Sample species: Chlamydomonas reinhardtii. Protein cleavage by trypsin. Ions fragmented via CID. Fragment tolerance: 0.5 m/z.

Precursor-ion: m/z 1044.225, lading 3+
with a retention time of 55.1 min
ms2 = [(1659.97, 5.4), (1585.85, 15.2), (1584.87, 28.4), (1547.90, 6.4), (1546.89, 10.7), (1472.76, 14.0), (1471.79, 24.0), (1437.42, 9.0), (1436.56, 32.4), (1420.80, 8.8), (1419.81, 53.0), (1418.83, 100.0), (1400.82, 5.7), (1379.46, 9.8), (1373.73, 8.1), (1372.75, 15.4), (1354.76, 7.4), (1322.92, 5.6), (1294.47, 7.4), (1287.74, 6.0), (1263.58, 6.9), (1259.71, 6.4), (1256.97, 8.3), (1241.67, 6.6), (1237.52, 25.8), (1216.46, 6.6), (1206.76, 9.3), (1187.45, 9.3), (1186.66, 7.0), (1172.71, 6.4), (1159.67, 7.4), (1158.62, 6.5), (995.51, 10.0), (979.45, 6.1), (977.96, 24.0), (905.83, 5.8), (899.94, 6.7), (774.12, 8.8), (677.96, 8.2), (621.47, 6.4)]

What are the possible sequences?
AETDQLTHVYTLVIKPDNTYQVLIDLK - 99%

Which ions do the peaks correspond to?
b12-H2O(2+) at 677.96; y13(2+) at 774.12; y25(3+) or y17-H2O(2+) at 977.96; b9 at 995.51; b10 at 1158.62; y20(2+) at 1186.66; y10 at 1206.76; b21(2+) at 1216.46; y21(2+) at 1237.52; b11-H2O at 1241.67; b22-H2O(2+) at 1256.97; b11 at 1259.71; b12-H2O at 1354.76; b12 at 1372.75; b12 13C at 1373.73; y12-H2O at 1400.82; y12 at 1418.83; y12 13C at 1419.81; b25(2+) at 1436.56; b13 at 1471.79; b13 13C at 1472.76; y13 at 1546.89; y13 13C at 1547.90; b14 at 1584.87; b14 13C at 1585.85; y14 at 1659.97

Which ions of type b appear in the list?
b9, b10, b11, b12, b13, b14, b21 and b25.

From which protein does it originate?
Calreticulin (Q9STD3), residues 166 to 192.